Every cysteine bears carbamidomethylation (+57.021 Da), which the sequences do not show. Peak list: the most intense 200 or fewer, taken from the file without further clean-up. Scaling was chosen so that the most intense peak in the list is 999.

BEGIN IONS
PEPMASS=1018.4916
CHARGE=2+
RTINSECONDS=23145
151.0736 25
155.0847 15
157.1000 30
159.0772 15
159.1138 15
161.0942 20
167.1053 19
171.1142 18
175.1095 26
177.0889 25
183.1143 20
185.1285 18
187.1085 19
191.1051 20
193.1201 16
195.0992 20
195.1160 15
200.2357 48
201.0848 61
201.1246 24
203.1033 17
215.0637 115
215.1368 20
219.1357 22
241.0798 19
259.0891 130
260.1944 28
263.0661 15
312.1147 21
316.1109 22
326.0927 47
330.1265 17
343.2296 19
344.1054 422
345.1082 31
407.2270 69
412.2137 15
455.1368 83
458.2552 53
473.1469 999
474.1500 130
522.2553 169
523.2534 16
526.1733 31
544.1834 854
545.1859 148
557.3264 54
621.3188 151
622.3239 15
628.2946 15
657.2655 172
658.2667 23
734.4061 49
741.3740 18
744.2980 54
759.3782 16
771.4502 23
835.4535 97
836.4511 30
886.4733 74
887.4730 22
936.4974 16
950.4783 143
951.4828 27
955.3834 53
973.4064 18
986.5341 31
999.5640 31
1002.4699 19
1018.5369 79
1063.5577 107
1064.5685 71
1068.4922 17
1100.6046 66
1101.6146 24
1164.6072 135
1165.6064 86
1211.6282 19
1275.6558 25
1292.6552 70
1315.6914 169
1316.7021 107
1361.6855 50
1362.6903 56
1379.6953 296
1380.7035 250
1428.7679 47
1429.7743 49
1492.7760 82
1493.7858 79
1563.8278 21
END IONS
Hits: {"[Formyl]-DAEEAISQTIDTIVDM[Oxidation]IK": 0.90}
PTMs: formylation on the N-terminus and oxidation on M16
Calculated monoisotopic mass: 2034.9667 Da
Error: +0.9 ppm
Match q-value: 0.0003
From protein: Collagen alpha-1(VI) chain (COL6A1, P12109)
Position in protein: 223-240
Taxon: Homo sapiens
Precursor neutral mass: 2034.969 Da
Order not fixed by the main ion series: D1-A2, I17-K18
Labelled peaks: AI internal 185.1285; AE internal 201.0848; b2 215.0637; TI internal 215.1368; EE-H2O internal 241.0798; EE internal 259.0891; y2 260.1944; DM[Oxidation] internal 263.0661; AEE-H2O internal 312.1147; a3 316.1109; b3-H2O 326.0927; AEE internal 330.1265; y3-CH4SO 343.2296; b3 344.1054; b3 M+1 345.1082; y3 407.2270; b4-H2O 455.1368; y4-CH4SO 458.2552; b4 473.1469; b4 M+1 474.1500; y4 522.2553; b5-H2O 526.1733; b5 544.1834; b5 M+1 545.1859; y5-CH4SO 557.3264; y5 621.3188; y5 M+1 622.3239; b6 657.2655; b6 M+1 658.2667; y6 734.4061; b7 744.2980; y7-CH4SO 771.4502; y7 835.4535; y7 M+1 836.4511; y8-CH4SO 886.4733; y8-CH4SO M+1 887.4730; y8 950.4783; y8 M+1 951.4828; b9-H2O 955.3834; b9 973.4064; y9-CH4SO 999.5640; y9 1063.5577; y9 M+1 1064.5685; y10-CH4SO 1100.6046; y10-CH4SO M+1 1101.6146; y10 1164.6072; y10 M+1 1165.6064; y11 1292.6552; y12-CH4SO 1315.6914; y12-CH4SO M+1 1316.7021; y12-H2O 1361.6855; y12-H2O M+1 1362.6903; y12 1379.6953; y12 M+1 1380.7035; y13 1492.7760; y13 M+1 1493.7858; y14 1563.8278

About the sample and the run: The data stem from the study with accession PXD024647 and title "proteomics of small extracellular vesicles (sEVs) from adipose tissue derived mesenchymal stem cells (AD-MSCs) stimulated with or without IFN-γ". The specimen is from Homo sapiens. Sample conditions: strain: adipose tissue-derived mesenchymal stem cells (passage 4); material: small extracellular vesicles from culture supernatant; treatment: interferon gamma pre-conditioning; medium: serum-free advanced DMEM with GlutaMAX; time: 48 h conditioning; extract: ultracentrifugation-enriched small extracellular vesicles, tryptic digest. Proteolysis: trypsin. Spectra from Q Exactive HF.